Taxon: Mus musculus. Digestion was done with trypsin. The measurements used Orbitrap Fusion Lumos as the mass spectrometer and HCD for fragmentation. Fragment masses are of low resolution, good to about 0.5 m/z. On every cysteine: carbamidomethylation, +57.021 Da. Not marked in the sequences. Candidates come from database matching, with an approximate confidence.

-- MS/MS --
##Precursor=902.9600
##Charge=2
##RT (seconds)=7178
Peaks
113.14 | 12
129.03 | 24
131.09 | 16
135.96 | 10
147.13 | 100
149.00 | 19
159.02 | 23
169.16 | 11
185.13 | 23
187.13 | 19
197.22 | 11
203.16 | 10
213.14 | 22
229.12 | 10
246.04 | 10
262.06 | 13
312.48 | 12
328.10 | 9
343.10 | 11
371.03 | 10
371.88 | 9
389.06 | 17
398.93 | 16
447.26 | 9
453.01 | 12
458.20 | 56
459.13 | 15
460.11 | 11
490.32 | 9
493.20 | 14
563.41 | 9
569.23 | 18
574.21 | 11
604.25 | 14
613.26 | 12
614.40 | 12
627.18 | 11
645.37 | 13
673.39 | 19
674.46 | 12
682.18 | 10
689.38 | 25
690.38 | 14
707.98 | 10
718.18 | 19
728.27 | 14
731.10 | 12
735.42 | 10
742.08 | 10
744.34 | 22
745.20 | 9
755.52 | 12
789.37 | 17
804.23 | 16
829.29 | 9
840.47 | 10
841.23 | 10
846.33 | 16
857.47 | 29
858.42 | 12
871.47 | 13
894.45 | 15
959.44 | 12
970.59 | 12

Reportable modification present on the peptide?
Nope.

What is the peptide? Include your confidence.
1. WSDEGIFLLASQPVDK (0.99)

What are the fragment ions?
{"y1": 147.13, "y4": 458.20, "y8": 857.47, "y1-H2O": 129.03, "y7": 744.34, "y6": 673.39, "y5-NH3": 569.23, "b3": 389.06, "y4 M+1": 459.13, "y2": 262.06, "y9": 970.59, "y8 M+1": 858.42, "y8-NH3": 840.47, "a2": 246.04, "b3-H2O": 371.03, "y7 M+1": 745.20}

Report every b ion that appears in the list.
b3.